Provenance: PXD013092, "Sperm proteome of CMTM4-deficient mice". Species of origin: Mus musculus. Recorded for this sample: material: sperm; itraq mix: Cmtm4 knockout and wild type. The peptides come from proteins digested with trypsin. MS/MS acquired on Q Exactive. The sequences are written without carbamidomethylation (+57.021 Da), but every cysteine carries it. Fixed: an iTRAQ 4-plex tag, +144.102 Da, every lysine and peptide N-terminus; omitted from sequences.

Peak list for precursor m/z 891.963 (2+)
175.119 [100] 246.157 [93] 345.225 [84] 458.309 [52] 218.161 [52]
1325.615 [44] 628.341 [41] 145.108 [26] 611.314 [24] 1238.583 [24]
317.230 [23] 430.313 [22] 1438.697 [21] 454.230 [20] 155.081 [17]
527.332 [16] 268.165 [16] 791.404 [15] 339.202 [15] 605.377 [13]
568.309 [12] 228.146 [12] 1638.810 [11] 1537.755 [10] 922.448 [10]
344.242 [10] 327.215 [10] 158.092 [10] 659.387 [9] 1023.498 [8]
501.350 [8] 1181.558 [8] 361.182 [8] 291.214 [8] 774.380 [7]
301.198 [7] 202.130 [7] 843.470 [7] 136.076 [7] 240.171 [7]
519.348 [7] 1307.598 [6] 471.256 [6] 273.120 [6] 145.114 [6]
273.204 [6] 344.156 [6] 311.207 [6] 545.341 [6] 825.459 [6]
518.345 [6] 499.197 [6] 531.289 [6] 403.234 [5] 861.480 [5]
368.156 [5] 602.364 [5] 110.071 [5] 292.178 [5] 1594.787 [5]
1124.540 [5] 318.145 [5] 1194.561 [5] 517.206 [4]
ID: TVLSGGTTMYPGIADR
P(correct): 50%
Could also be: TVLSGGTTMYPGLADR [50%]
Leucine and isoleucine cannot be told apart here.
Assignments, taking the likeliest candidate: y1 (175.12), y3 (361.18), y5 (531.29), y6 (628.34), y7 (791.40), y8 (922.45), y9 (1023.50), y10 (1124.54), y11 (1181.56), y12 (1238.58), y13 (1325.62), y14 (1438.70), y15 (1537.76), b1 (246.16), b2 (345.23), b3 (458.31), b4 (545.34), b5 (602.36), b6 (659.39), b8 (861.48), y1-NH3 (158.09), y2-NH3 (273.12), y3-NH3 (344.16), y6-NH3 (611.31), y7-NH3 (774.38), y13-H2O (1307.60), b2-H2O (327.22), b4-H2O (527.33), b8-H2O (843.47), a1 (218.16), a2 (317.23), a3 (430.31), int(PG) (155.08), int(PGI) (268.17), int(YPG) (318.15), int(PGIA) (339.20), int(PGIAD) (454.23), imm Y (136.08), cleaved tag (145.11)